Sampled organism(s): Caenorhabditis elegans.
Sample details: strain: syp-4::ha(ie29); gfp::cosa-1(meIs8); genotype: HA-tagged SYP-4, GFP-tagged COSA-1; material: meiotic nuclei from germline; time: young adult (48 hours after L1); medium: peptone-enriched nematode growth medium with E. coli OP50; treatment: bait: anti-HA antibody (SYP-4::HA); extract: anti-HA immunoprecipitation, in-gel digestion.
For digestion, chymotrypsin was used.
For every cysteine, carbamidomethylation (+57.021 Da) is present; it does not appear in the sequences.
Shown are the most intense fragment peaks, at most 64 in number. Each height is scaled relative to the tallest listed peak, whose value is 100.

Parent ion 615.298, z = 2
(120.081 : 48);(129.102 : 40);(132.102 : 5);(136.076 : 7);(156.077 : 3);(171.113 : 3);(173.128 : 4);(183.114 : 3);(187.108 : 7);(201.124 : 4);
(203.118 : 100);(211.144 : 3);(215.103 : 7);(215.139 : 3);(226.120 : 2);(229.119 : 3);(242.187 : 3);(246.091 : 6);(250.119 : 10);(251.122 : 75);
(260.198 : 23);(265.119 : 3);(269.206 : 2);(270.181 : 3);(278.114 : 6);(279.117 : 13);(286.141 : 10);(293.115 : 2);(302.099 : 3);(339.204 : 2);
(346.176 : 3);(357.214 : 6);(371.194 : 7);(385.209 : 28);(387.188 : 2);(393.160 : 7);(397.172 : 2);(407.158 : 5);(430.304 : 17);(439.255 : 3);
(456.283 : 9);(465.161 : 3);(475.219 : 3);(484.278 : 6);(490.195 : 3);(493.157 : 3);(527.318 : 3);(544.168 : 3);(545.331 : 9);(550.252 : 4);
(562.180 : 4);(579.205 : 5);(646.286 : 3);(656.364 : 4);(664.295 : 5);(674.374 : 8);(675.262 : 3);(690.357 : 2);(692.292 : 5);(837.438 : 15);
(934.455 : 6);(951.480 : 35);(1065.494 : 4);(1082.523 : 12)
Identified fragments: y1+ +L = 132.102; y2+ +K = 260.198; y4+ +GL = 430.304; y5+ +D = 545.331; y6+ +E = 674.374; y7+ +Y = 837.438; y8+ +N = 951.480; y9+ +M = 1082.523; b2+ +FM = 279.117; b3+ +N = 393.160; y2-H2O+ = 242.187; y5-H2O+ = 527.318; y6-H2O+ = 656.364; y8-NH3+ = 934.455; y9-NH3+ = 1065.494; a2+ = 251.122; internal GL = 171.113; internal MN = 246.091; internal NY-CO = 250.119; internal YE-CO = 265.119; internal NY = 278.114; internal DGL = 286.141; internal YE = 293.115; internal EDG = 302.099; internal NYE = 407.158; internal YEDG = 465.161; imm. F = 120.081; imm. Y = 136.076
Candidate: FMNYEDGLKL
Probability correct: 99%
Modified residues: none | Formula: C56H84N12O17S | Monoisotopic mass: 1228.5798 Da | Explained intensity: 54% | From protein: Uncharacterized protein F10E9.4 (F10E9.4, P34398) | Protein's organism: Caenorhabditis elegans